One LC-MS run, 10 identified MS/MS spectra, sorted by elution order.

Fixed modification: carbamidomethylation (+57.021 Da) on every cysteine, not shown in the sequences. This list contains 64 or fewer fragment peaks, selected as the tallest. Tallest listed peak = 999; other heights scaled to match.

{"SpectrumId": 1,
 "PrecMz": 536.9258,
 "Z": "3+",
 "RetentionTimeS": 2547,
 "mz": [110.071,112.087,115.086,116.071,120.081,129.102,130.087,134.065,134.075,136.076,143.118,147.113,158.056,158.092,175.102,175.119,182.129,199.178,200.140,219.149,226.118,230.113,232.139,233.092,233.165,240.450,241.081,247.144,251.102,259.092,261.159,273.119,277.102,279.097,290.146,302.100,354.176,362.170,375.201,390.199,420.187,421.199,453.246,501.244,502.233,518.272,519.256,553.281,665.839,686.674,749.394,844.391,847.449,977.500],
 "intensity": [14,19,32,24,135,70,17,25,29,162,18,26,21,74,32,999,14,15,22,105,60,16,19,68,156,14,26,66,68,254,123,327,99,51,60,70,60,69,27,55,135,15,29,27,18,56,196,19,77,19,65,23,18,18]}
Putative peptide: YDPQQVEPGRYEK (prob. 0.90)
Formula: C71H105N19O24
Precursor mass error: -1.5 ppm
Matched intensity: 15%
Protein's organism: Liquorilactobacillus hordei
Order not shown by the fragments: Y1-D2, P3-Q4, V6-E7, P8-E12
Interpreted peaks:
147.113 y1
749.394 y6
375.201 y6 2+
977.500 y8
553.281 y9 2+
665.839 y11 2+
279.097 b2
129.102 y1-H2O
130.087 y1-NH3
251.102 a2
112.087 R-NH3 immonium
136.076 Y immonium

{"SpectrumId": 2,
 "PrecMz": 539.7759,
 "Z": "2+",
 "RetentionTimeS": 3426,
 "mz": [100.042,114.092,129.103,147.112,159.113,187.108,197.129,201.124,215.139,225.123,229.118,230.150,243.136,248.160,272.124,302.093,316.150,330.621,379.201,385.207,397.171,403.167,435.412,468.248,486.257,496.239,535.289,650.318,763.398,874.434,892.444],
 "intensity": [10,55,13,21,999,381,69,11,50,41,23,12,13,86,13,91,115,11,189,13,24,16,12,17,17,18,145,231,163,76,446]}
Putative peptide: SVEIDGVMTK (prob. 0.99)
Formula: C45H79N11O17S
Precursor mass error: -0.3 ppm
Matched intensity: 90%
Protein's organism: Liquorilactobacillus hordei
Order not shown by the fragments: S1-V2, G6-V7
Interpreted peaks:
147.112 y1
248.160 y2
379.201 y3
535.289 y5
650.318 y6
763.398 y7
892.444 y8
187.108 b2
316.150 b3
129.103 y1-H2O
230.150 y2-H2O
874.434 y8-H2O
159.113 a2
201.124 VE-CO internal
215.139 EI-CO internal
225.123 EI-H2O internal
229.118 VE internal
243.136 EI internal
272.124 DGV internal
385.207 IDGV internal
403.167 DGVM internal

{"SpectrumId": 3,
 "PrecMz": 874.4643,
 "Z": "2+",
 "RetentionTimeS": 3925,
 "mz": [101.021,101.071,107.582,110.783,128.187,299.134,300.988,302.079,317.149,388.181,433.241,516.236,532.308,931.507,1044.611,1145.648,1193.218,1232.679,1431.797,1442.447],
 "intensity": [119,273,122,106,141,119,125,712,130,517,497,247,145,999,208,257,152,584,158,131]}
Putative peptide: TSQAQSTIGTAVAVSQAK (prob. 0.90)
Formula: C72H126N22O28
Precursor mass error: +1.6 ppm
Matched intensity: 72%
Protein's organism: Liquorilactobacillus hordei
Order not shown by the fragments: T1-Q3, G9-A13, S15-K18
Interpreted peaks:
433.241 y4
532.308 y5
931.507 y10
1044.611 y11
1145.648 y12
1232.679 y13
1431.797 y15
317.149 b3
388.181 b4
516.236 b5
299.134 b3-H2O
101.071 Q immonium

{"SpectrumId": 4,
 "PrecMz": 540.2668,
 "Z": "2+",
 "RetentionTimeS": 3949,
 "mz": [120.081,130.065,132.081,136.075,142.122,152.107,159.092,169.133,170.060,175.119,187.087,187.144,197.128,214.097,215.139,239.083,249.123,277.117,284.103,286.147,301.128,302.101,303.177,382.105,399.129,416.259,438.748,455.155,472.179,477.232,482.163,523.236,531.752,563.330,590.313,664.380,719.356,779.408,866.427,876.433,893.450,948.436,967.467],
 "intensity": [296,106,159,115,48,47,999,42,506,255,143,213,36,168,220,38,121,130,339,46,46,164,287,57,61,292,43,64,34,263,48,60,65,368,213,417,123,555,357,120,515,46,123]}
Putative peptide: WNDTFIQR (prob. 0.99)
Formula: C49H70N14O14
Precursor mass error: -0.5 ppm
Matched intensity: 57%
Protein's organism: Liquorilactobacillus hordei
Order not shown by the fragments: none
Interpreted peaks:
175.119 y1
303.177 y2
416.259 y3
563.330 y4
664.380 y5
779.408 y6
893.450 y7
301.128 b2
286.147 y2-NH3
876.433 y7-NH3
284.103 b2-NH3
399.129 b3-NH3
531.752 precursor-NH3 2+
249.123 TF internal
120.081 F immonium
159.092 W immonium
Probable second peptide in the scan: LTFEISQDK (2+), giving b2 215.139, y4 477.232, y5 590.313, y6 719.356, y7 866.427, y8 967.467

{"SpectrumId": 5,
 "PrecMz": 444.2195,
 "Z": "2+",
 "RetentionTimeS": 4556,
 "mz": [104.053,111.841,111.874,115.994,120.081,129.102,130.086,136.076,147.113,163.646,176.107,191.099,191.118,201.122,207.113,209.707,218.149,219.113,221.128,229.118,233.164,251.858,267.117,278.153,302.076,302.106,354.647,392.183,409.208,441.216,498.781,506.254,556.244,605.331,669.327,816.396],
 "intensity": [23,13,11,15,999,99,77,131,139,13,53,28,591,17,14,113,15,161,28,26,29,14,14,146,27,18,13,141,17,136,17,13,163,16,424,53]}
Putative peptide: AFLDYMK (prob. 0.99)
Formula: C42H62N8O11S
Precursor mass error: -1.6 ppm
Matched intensity: 87%
Protein's organism: Liquorilactobacillus hordei
Order not shown by the fragments: none
Interpreted peaks:
147.113 y1
278.153 y2
441.216 y3
556.244 y4
669.327 y5
816.396 y6
219.113 b2
129.102 y1-H2O
130.086 y1-NH3
191.118 a2
201.122 LD-CO internal
229.118 LD internal
392.183 LDY internal
104.053 M immonium
120.081 F immonium
136.076 Y immonium

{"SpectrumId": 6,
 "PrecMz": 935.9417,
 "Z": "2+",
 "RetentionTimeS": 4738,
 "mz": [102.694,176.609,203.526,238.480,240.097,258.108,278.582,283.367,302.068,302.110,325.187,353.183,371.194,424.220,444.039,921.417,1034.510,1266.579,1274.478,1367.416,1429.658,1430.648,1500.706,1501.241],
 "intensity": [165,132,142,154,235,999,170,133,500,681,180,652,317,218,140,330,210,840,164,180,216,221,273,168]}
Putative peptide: EQIAYTMIDTDNISEK (prob. 0.90)
Formula: C79H127N19O31S
Precursor mass error: +1.2 ppm
Matched intensity: 58%
Protein's organism: Liquorilactobacillus hordei
Order not shown by the fragments: E1-Q2, T6-M7, D9-K16
Interpreted peaks:
921.417 y8
1034.510 y9
1266.579 y11
1429.658 y12
1500.706 y13
258.108 b2
371.194 b3
240.097 b2-H2O
353.183 b3-H2O
424.220 b4-H2O

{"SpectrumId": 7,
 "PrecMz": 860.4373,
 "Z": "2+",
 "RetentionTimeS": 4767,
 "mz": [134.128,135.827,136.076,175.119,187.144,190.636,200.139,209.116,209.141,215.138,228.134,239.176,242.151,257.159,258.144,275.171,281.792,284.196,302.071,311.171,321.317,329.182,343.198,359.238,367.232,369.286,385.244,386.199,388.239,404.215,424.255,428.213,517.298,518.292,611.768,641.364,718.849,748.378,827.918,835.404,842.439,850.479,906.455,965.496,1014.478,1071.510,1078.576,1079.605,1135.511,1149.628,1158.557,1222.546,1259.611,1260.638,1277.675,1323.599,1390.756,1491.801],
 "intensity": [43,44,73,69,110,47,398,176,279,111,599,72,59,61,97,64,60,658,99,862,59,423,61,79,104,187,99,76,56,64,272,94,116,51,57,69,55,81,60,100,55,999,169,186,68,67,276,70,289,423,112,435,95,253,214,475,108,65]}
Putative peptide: IGILTSGGDASGM(ox)NAAIR (prob. 0.98)
Formula: C70H122N22O26S
Precursor mass error: -1.2 ppm
Matched intensity: 26%
Protein's organism: Liquorilactobacillus hordei
Order not shown by the fragments: I1-I3, G7-D9, G12-A15, A16-I17
Interpreted peaks:
175.119 y1
359.238 y3
748.378 y7
835.404 y8
906.455 y9
1135.511 y12
1222.546 y13
611.768 y13 2+
1323.599 y14
718.849 y15 2+
284.196 b3
1071.510 y12-CH4SO
1158.557 b13-H2O
385.244 GILT internal
Probable second peptide in the scan: NLTIQAIDPHVIEQK (2+), giving b2 228.134, y2 275.171, b3 329.182, y3 404.215, y4 517.298, b6 641.364, y7 850.479, y10 1149.628, y11 1277.675

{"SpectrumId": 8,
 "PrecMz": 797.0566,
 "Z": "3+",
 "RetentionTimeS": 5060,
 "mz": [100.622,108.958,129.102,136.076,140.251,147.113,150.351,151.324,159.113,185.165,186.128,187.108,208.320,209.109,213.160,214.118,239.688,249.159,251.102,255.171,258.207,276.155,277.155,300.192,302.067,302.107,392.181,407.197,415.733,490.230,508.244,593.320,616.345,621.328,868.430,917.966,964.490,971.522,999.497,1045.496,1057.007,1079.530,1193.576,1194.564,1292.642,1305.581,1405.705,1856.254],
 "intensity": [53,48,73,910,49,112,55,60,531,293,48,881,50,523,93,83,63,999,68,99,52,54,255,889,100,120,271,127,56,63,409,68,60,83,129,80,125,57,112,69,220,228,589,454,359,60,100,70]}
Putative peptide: YLDYVNAYVDKDVDVDNQIK (prob. 0.90)
Formula: C107H161N25O37
Precursor mass error: -0.2 ppm
Matched intensity: 31%
Protein's organism: Liquorilactobacillus hordei
Order not shown by the fragments: Y1-L2, N6-I19
Interpreted peaks:
147.113 y1
868.430 y15 2+
917.966 y16 2+
999.497 y17 2+
1057.007 y18 2+
277.155 b2
392.181 b3
129.102 y1-H2O
249.159 a2
136.076 Y immonium

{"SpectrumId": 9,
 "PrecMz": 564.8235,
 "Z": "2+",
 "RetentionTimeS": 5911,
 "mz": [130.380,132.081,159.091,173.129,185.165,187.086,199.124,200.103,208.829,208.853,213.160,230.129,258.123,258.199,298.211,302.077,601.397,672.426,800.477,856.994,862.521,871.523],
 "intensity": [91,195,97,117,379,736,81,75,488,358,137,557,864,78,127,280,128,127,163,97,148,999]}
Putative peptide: AWAQALDILK (prob. 0.90)
Formula: C53H85N13O14
Precursor mass error: -1.3 ppm
Matched intensity: 48%
Protein's organism: Liquorilactobacillus hordei
Order not shown by the fragments: A1-W2, L6-K10
Interpreted peaks:
601.397 y5
672.426 y6
800.477 y7
871.523 y8
258.123 b2
230.129 a2
200.103 AQ internal
159.091 W immonium

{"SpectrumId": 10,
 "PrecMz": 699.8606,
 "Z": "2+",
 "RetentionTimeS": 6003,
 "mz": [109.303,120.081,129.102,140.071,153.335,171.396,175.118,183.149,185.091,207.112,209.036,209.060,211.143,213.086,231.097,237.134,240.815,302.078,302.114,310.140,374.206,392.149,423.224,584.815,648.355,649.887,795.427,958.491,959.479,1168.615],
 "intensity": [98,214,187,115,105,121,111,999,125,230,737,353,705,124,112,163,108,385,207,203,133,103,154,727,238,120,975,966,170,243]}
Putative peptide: ETPLYFAESLTK (prob. 0.90)
Formula: C65H99N13O21
Precursor mass error: -0.9 ppm
Matched intensity: 65%
Protein's organism: Liquorilactobacillus hordei
Order not shown by the fragments: E1-T2, P3-L4, A7-K12
Interpreted peaks:
648.355 y6
795.427 y7
958.491 y8
1168.615 y10
584.815 y10 2+
231.097 b2
129.102 y1-H2O
213.086 b2-H2O
310.140 b3-H2O
423.224 b4-H2O
183.149 PL-CO internal
211.143 PL internal
374.206 PLY internal
120.081 F immonium

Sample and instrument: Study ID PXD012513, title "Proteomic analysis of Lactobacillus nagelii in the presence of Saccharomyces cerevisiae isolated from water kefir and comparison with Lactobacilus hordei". Label-free proteomics of water kefir lactic acid bacteria (Lactobacillus nagelii and Lactobacillus hordei) grown alone or in co-culture with Saccharomyces cerevisiae, to predict metabolic exchange between bacteria and yeast. Cultures were grown in water kefir medium for 10 h in triplicate; this dataset holds a single-culture L. hordei run. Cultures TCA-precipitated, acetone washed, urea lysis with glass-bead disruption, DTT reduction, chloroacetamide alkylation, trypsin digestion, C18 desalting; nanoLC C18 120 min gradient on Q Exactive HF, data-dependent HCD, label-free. Sample conditions: organism: Liquorilactobacillus hordei; strain: TMW 1.1822; material: whole culture cells; treatment: none (single culture); time: 10 hour; medium: water kefir medium. For digestion, trypsin was used. Instrument = Q Exactive HF; fragmentation = HCD.